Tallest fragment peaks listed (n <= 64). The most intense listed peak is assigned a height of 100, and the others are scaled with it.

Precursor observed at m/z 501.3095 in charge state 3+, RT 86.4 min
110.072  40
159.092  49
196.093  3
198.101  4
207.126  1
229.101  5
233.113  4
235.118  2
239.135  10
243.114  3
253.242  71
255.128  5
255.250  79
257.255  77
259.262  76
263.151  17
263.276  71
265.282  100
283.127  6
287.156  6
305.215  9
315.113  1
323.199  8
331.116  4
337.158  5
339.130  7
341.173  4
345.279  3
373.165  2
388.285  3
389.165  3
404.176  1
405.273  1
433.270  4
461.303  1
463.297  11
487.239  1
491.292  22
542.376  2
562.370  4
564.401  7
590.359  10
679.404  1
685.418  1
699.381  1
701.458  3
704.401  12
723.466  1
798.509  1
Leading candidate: [TMTpro]-WVNPHK[TMTpro]L
Assignment confidence: 98%
Close rivals: none in contention
Chemical formula: C59[13C]14H114N14[15N]4O15 | Theoretical neutral mass: 1500.9062 Da | Error: +0.3 ppm | Intensity explained: 22% | Backbone bonds with an ion: 5 of 6 | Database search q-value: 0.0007 | Protein match: Glucose-6-phosphate 1-dehydrogenase (G6PD, O55044) | Location: 509-515 | Protein's organism: Cricetulus griseus | Neutral mass: 1500.907 Da
Identified fragments: 564.401 y2 | 701.458 y3 | 798.509 y4 | 491.292 b1 | 590.359 b2 | 704.401 b3 | 463.297 a1 | 562.370 a2 | 110.072 immonium H | 159.092 immonium W | 305.215 tag ion

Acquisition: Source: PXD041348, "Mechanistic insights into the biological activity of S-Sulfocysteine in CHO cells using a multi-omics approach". Sample from Cricetulus griseus. Recorded for this sample: run type: fraction series; strain: CHO-K1 GS; material: cells; extract: tryptic peptides, high pH reversed-phase fraction; fraction: fraction 4. The proteins were cleaved with trypsin. Acquisition was done on timsTOF Pro.